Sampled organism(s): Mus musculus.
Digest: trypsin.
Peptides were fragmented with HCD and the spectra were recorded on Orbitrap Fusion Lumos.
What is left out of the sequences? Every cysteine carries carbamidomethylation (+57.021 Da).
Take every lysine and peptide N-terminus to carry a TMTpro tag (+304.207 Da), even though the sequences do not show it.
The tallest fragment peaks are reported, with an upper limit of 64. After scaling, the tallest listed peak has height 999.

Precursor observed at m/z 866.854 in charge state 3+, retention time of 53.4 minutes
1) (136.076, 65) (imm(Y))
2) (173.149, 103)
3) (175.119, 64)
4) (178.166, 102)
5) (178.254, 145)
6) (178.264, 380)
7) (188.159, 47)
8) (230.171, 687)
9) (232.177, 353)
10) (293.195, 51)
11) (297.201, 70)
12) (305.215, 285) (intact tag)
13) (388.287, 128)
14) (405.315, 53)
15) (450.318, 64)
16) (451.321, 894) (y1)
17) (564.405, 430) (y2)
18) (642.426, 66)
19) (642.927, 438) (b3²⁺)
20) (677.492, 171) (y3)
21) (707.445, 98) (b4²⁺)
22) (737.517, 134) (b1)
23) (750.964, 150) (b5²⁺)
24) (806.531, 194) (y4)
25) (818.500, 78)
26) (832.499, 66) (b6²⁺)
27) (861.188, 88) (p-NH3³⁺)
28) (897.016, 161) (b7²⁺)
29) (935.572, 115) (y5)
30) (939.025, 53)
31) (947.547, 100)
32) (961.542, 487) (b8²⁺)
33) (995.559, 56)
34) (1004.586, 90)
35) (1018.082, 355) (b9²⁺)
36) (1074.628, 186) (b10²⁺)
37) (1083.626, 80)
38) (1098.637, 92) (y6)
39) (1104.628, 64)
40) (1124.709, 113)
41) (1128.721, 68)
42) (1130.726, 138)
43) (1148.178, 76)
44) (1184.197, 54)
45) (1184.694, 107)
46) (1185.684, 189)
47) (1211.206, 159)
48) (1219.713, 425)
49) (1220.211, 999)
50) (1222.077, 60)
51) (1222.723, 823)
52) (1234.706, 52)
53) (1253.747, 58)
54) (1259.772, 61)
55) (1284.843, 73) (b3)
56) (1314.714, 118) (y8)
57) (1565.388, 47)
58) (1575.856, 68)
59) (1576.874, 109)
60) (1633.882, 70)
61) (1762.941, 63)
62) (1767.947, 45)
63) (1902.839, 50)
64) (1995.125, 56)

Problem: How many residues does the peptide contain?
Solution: The peptide has 11 residues.

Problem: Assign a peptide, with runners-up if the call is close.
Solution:
- KKDESYEELLK (0.99)